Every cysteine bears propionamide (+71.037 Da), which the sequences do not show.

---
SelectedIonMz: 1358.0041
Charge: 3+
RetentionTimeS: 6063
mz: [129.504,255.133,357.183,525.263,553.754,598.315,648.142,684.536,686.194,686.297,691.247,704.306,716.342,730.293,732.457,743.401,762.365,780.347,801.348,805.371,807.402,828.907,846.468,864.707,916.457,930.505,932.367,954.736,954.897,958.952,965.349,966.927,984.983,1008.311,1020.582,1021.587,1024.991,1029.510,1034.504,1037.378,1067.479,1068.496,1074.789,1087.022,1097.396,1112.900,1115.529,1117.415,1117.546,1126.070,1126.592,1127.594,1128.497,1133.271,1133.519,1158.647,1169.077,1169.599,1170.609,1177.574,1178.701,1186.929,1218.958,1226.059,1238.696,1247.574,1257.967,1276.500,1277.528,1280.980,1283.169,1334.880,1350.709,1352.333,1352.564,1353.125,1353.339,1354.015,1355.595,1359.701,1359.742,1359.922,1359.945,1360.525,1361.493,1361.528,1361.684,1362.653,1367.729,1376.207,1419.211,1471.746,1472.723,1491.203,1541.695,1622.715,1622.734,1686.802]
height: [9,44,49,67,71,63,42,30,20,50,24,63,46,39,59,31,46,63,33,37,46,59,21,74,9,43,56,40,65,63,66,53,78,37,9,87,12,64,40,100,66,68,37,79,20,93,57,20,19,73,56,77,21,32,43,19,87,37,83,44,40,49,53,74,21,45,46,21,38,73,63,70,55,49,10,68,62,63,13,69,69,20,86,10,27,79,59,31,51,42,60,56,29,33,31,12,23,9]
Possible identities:
* TDSLTGEDSLLDCSLLSNPTTDLLEEFAPTAISAPVHK [low, 60%]
Neutral mass: 4070.990 Da
Identified fragments:
1020.582,y10
1238.696,y12
1367.729,y13
1126.070,y21^2+
1169.599,y22^2+
704.306,b7
1247.574,b12
1350.709,y13-NH3
686.297,b7-H2O
1352.333,prec-NH3^3+

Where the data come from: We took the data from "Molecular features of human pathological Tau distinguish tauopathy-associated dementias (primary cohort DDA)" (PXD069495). The sample originates from Homo sapiens. The sample: material: cerebral cortex; clinical group: chronic traumatic encephalopathy; extract: sarkosyl-insoluble fraction. The digest was prepared with trypsin. Recorded on timsTOF Pro.